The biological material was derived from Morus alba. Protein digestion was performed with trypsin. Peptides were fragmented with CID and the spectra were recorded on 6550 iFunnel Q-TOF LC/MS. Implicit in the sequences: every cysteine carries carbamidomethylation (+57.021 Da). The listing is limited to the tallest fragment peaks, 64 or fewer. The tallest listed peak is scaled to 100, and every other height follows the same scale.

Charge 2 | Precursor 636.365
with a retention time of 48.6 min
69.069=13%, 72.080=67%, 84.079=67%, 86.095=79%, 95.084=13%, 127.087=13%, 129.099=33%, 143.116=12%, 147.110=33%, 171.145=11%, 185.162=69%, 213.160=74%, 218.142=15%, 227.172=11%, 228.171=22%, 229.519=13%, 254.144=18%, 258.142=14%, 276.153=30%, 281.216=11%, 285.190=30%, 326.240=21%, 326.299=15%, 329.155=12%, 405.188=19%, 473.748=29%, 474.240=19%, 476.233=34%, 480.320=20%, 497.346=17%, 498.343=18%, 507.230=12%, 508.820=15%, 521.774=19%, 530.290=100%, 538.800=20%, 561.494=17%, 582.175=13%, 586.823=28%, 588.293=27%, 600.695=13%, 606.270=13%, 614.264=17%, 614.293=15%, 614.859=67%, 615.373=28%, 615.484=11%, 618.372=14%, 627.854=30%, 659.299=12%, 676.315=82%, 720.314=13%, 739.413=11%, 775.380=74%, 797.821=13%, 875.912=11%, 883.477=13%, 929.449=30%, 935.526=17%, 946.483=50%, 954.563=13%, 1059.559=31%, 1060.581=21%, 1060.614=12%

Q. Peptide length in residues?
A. Length: 11 residues.

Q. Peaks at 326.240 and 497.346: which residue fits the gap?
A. The separation is 171.106, consistent with lysine (K) with carbamylation at residue mass 171.101.

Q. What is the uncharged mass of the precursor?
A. The expression (m/z − 1.00728) × 2 evaluates to 1270.715 Da.

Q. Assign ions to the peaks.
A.
y1	147.110
y2	276.153
y4	476.233
y6	676.315
y7	775.380
y8	946.483
y8 2+	473.748
y9	1059.559
y9 2+	530.290
y10 2+	586.823
b2	213.160
b3	326.240
b4	497.346
y2-H2O	258.142
y6-NH3	659.299
y8-NH3	929.449
y9-NH3 2+	521.774
b4-NH3	480.320
a2	185.162
parent-NH3 2+	627.854
internal LI	227.172
internal IK[Carbamyl]	285.190
Imm-V	72.080
Imm-L/I	86.095

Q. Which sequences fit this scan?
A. VLIK[Carbamyl]VAEAEEK - 0.90

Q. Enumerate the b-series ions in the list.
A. b2, b3 and b4.

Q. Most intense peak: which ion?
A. The signal at m/z 530.290 is annotated y9 2+: the last 9 residues (IKVAEAEEK), charge 2+.